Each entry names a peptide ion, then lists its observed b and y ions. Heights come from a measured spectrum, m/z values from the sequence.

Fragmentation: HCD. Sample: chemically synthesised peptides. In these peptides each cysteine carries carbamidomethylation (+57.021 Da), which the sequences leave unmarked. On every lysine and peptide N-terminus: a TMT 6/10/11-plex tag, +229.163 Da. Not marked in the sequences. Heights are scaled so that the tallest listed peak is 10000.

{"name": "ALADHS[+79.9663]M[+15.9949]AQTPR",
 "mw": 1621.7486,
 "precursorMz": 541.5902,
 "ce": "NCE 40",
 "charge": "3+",
 "x": [175.119, 272.172, 301.207, 369.211, 373.219, 414.291, 452.710, 485.328, 501.278, 572.315, 600.355, 737.414],
 "intensity": [3701, 2100, 1600, 1899, 900, 1600, 600, 1600, 1200, 3101, 10000, 300],
 "annotation": ["y1", "y2", "b1", "b5++", "y3", "b2", "b6++", "b3", "y4", "y5", "b4", "b5"]}

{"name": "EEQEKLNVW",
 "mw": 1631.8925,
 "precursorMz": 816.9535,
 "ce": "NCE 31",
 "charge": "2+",
 "x": [205.097, 359.213, 488.255, 551.811, 608.353, 616.314, 665.374, 714.909, 745.357, 888.550, 1017.593, 1102.615, 1145.652, 1215.698, 1274.694, 1329.741],
 "intensity": [100, 900, 900, 1400, 1801, 500, 10000, 7402, 1100, 900, 300, 200, 700, 200, 1100, 200],
 "annotation": ["y1", "b1", "b2", "b5++", "b6++", "b3", "b7++", "b8++", "b4", "y5", "y6", "b5", "y7", "b6", "y8", "b7"]}

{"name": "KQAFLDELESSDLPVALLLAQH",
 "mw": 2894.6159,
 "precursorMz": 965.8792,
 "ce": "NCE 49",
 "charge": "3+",
 "x": [156.077, 284.135, 294.218, 355.172, 358.247, 393.766, 467.300, 468.257, 523.842, 581.355, 587.428, 645.877, 702.419, 715.487, 766.940, 786.524, 810.456, 911.485, 933.592, 1046.676, 1161.703, 1290.746],
 "intensity": [6201, 200, 600, 600, 1700, 2600, 2700, 200, 1300, 10000, 1500, 6201, 2000, 900, 1801, 700, 400, 1500, 600, 200, 900, 400],
 "annotation": ["y1", "y2", "b1++", "y3", "b2++", "b3++", "b4++", "y4", "b5++", "b6++", "b1", "b7++", "b8++", "b2", "b9++", "b3", "b10++", "b12++", "b4", "b5", "b6", "b7"]}

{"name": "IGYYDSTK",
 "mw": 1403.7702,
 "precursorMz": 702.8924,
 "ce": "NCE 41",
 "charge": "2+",
 "x": [343.254, 376.276, 400.276, 477.323, 563.339, 564.355, 679.382, 726.402, 841.429, 842.446, 928.461, 1005.509, 1029.509, 1062.531],
 "intensity": [5801, 6299, 5898, 2700, 4800, 10000, 2500, 1899, 7002, 3899, 1200, 800, 400, 3701],
 "annotation": ["b1", "y1", "b2", "y2", "b3", "y3", "y4", "b4", "b5", "y5", "b6", "y6", "b7", "y7"]}

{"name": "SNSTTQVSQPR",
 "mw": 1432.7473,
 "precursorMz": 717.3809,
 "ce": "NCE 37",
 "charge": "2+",
 "x": [175.119, 272.172, 317.202, 431.245, 487.262, 518.277, 586.331, 619.325, 714.389, 720.373, 815.437, 848.431, 916.485, 947.500, 1003.517, 1034.532, 1117.560, 1162.590],
 "intensity": [2125, 6250, 5000, 1750, 2250, 2250, 1500, 3999, 2250, 3875, 2749, 10000, 3125, 5376, 4375, 4624, 5874, 5000],
 "annotation": ["y1", "y2", "b1", "b2", "y4", "b3", "y5", "b4", "y6", "b5", "y7", "b6", "y8", "b7", "y9", "b8", "y10", "b9"]}

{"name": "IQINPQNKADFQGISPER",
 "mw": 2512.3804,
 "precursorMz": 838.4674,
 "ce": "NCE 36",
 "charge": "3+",
 "x": [175.119, 343.254, 401.214, 471.313, 488.246, 584.397, 658.352, 697.930, 698.440, 733.448, 738.904, 786.410, 790.962, 795.925, 864.496, 908.481, 923.551, 928.525, 933.479, 957.036, 965.503, 1013.578, 1022.045, 1037.594, 1048.506, 1057.094, 1086.074, 1119.543, 1170.142, 1590.844],
 "intensity": [4399, 7500, 2000, 9399, 2100, 3601, 1700, 2200, 10000, 1400, 800, 900, 6802, 1400, 1300, 5601, 700, 1000, 7998, 3201, 2700, 1300, 1500, 600, 1300, 1000, 2500, 1899, 2000, 400],
 "annotation": ["y1", "b1", "y3", "b2", "y4", "b3", "y6", "b8++", "b4", "b9++", "y11++", "y7", "b10++", "y12++", "b11++", "y14++", "b6", "b12++", "y8", "b13++", "y15++", "b14++", "y16++", "b7", "y9", "b15++", "y17++", "y10", "b17++", "y12"]}

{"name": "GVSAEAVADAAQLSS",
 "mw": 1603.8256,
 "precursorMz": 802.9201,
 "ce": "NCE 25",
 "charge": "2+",
 "x": [193.082, 306.166, 434.225, 505.262, 544.329, 673.372, 744.409, 843.477, 914.514, 1029.541, 1100.578, 1171.616, 1299.674],
 "intensity": [1154, 1539, 1923, 769, 385, 2692, 6925, 10000, 5000, 5000, 4615, 6925, 3462],
 "annotation": ["y2", "y3", "y4", "y5", "b4", "b5", "b6", "b7", "b8", "b9", "b10", "b11", "b12"]}

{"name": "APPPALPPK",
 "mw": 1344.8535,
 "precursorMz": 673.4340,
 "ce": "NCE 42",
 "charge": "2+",
 "x": [301.207, 376.276, 398.260, 426.281, 473.328, 474.808, 570.381, 663.403, 683.465, 754.502, 776.487, 851.555, 948.608],
 "intensity": [5601, 7002, 1600, 100, 3899, 1100, 10000, 400, 700, 200, 200, 500, 200],
 "annotation": ["b1", "y1", "b2", "y6++", "y2", "y7++", "y3", "b5", "y4", "y5", "b6", "y6", "y7"]}